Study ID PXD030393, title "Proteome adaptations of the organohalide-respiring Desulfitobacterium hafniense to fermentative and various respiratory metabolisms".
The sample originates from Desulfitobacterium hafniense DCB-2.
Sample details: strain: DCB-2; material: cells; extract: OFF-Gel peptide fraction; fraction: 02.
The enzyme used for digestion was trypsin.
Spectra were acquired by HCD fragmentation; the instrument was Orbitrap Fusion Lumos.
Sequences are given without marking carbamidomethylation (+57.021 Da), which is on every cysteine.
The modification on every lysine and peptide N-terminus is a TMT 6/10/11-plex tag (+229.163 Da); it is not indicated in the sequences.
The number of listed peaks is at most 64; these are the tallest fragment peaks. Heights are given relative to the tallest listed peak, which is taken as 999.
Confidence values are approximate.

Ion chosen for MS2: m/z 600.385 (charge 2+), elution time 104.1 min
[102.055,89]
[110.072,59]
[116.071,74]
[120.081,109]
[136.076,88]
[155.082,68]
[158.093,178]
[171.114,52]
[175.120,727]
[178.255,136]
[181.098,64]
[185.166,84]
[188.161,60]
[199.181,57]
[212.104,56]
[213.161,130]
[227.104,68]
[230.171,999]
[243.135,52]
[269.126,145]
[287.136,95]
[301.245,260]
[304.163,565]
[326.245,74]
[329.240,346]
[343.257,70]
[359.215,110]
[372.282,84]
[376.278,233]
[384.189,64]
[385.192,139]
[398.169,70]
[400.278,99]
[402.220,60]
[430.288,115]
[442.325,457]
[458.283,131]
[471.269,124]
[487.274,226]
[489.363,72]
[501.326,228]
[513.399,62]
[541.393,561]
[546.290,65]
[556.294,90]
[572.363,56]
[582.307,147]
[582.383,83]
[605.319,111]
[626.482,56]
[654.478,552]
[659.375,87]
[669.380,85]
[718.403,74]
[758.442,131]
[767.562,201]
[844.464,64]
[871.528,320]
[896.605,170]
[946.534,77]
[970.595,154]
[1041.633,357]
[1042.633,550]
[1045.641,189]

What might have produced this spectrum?
VLVLLEER
Match confidence: 99%
Runners-up: none

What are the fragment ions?
mz,ion
230.17,intact tag
175.12,y1
304.16,y2
541.39,b3
654.48,b4
442.33,b2
329.24,b1
871.53,y7
301.25,a1
767.56,b5
158.09,y1-NH3
896.61,b6
758.44,y6
213.16,int LV
287.14,y2-NH3
102.06,imm. E
659.38,y5
185.17,int LV-CO
326.25,int LVL
546.29,y4
513.40,a3
626.48,a4
243.14,int LE

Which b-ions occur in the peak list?
b1, b2, b3, b4, b5 and b6.

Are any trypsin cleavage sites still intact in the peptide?
It has none.

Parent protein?
Histidine biosynthesis bifunctional protein HisIE (hisI, B8FP25), residues 203 to 210.

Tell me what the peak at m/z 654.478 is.
That's b4 at m/z 654.478, in other words the first 4 residues (VLVL), charge 1+.